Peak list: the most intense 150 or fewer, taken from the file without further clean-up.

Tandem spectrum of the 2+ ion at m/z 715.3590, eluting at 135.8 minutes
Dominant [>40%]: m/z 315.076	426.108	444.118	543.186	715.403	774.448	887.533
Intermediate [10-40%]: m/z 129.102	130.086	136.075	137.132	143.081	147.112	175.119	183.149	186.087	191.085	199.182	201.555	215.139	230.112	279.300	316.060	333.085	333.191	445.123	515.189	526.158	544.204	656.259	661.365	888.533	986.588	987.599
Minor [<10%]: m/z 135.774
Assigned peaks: 129.102 = y1-H2O, 130.086 = y1-NH3, 147.112 = y1, 186.087 = internal GQ, 215.139 = internal LT, 230.112 = internal TQ, 316.060 = b3, 333.191 = y2, 426.108 = b4-H2O, 444.118 = b4, 445.123 = b4+i, 515.189 = a5, 526.158 = b5-NH3, 543.186 = b5, 661.365 = y5, 774.448 = y6, 887.533 = y7, 888.533 = y7+i
Likeliest peptide: C[+39.9949]DGQVLLTQVWK
Confidence in the match: moderate, 70%
Precursor neutral mass: 1428.703 Da

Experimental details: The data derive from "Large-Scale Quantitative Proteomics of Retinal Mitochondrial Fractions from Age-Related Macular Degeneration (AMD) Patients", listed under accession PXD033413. The sample material stems from Homo sapiens. Experimental condition: material: retinal pigment epithelium, organelle-enriched fraction; clinical group: no AMD (Minnesota Grading System stage 1). The protease here was trypsin. The data come from Orbitrap Fusion Lumos.